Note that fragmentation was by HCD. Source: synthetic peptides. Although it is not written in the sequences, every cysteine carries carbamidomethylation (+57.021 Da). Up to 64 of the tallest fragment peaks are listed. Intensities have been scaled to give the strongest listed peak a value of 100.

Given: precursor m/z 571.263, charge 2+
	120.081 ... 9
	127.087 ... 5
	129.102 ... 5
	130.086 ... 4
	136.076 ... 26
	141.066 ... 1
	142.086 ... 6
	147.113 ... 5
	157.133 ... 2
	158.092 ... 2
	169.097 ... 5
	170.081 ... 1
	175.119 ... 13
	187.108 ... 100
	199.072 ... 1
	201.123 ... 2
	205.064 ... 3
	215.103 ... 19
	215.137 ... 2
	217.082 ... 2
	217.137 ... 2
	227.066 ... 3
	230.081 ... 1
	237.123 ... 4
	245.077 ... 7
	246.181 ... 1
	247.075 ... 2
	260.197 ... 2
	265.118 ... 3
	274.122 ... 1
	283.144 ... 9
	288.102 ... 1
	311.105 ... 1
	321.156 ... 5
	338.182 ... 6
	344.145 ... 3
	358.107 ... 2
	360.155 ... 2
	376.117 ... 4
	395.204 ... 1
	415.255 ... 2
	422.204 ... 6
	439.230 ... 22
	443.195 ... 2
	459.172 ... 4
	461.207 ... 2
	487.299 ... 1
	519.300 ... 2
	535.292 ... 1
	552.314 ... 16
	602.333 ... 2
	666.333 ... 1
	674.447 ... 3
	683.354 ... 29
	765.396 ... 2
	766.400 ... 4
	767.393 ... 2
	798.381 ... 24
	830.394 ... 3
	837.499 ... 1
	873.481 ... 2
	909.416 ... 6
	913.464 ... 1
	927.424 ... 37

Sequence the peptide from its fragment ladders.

The precursor is at m/z 571.263, its charge is 2+, and its neutral mass is 1140.511 Da.

y ladder (C-terminus first), start = water + proton (19.018):
y1 175.119: +156.101 = R
y2 338.182: +163.063 = Y
y3 439.230: +101.048 = T
y4 552.314: +113.084 = L/I
y5 683.354: +131.040 = M
y6 798.381: +115.027 = D
y7 927.424: +129.043 = E
Last y ion to MH+: 214.09 = maybe D + V; order not shown

b fragments, read from the N-terminus, starting with one proton (1.007):
b2 215.103: +214.096 = maybe D + V; order not shown
b3 344.145: +129.042 = E
b4 459.172: +115.027 = D

The steps fix [214.096]EDMLTYR, where a mass stands for residues that they leave open. L is written for L/I.

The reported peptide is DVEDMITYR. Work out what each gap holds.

DV accounts for the 214.096 gap (calc. 214.095).
Total: 1140.512 Da calculated, 1140.511 Da from the precursor.

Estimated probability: 0.99
Explained peaks: 136.08 -> immonium Y, 158.09 -> y1-NH3, 175.12 -> y1, 187.11 -> a2, 215.10 -> b2, 215.14 -> internal IT, 217.08 -> internal ED-CO, 227.07 -> internal ED-H2O, 237.12 -> internal TY-CO, 245.08 -> internal ED, 247.08 -> internal DM, 265.12 -> internal TY, 321.16 -> y2-NH3, 338.18 -> y2, 344.15 -> b3, 358.11 -> internal EDM-H2O, 376.12 -> internal EDM, 422.20 -> y3-NH3, 439.23 -> y3, 459.17 -> b4, 461.21 -> internal DMIT, 535.29 -> y4-NH3, 552.31 -> y4, 666.33 -> y5-NH3, 683.35 -> y5, 798.38 -> y6, 909.42 -> y7-H2O, 927.42 -> y7